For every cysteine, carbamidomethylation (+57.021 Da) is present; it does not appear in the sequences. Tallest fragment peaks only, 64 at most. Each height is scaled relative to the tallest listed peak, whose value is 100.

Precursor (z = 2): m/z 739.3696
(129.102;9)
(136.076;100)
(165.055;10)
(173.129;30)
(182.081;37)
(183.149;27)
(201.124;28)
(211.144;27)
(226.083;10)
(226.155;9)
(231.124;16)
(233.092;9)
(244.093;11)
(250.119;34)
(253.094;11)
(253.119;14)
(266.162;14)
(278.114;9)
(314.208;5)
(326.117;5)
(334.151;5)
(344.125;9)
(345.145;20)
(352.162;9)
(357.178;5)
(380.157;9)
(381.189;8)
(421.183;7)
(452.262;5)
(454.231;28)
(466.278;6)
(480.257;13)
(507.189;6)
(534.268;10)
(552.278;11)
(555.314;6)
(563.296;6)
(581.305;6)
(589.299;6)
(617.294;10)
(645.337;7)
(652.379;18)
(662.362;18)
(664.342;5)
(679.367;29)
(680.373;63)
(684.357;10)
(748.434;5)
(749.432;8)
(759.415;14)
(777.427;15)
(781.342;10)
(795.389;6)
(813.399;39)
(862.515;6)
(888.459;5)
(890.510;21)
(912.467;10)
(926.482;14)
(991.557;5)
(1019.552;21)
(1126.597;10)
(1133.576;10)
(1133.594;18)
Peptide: KHDVSLPLENYY
Confidence: 99%
PTMs: none | Calculated mass: 1476.7249 Da | Error: -0.2 ppm | Share of listed intensity explained: 48% | Bond coverage: 9 of 11 | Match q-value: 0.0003 | Source protein: D-2-hydroxyglutarate dehydrogenase, mitochondrial (dhgd-1, G5EE46) | Position in protein: 371-382 | Organism: Caenorhabditis elegans | Measured neutral mass: 1476.725 Da
Fragment annotation: imm. Y at 136.076, y1 at 182.081, b2 at 266.162, y2 at 345.145, internal HDV at 352.162, internal LEN at 357.178, b3 at 381.189, a4 at 452.262, internal PLEN at 454.231, b4 at 480.257, internal PLENY at 617.294, a6 at 652.379, b6-H2O at 662.362, b6 at 680.373, a7 at 749.432, b7-H2O at 759.415, b7 at 777.427, y6-NH3 at 781.342, a8 at 862.515, b8 at 890.510, a9 at 991.557, b9 at 1019.552, b10 at 1133.594

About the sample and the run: The biological source of the sample is Caenorhabditis elegans. Sample details: strain: syp-4::ha(ie29); gfp::cosa-1(meIs8); genotype: HA-tagged SYP-4, GFP-tagged COSA-1; material: meiotic nuclei from germline; time: young adult (48 hours after L1); medium: peptone-enriched nematode growth medium with E. coli OP50; treatment: bait: anti-HA antibody (SYP-4::HA); extract: anti-HA immunoprecipitation, in-gel digestion. Protease for the digest: chymotrypsin.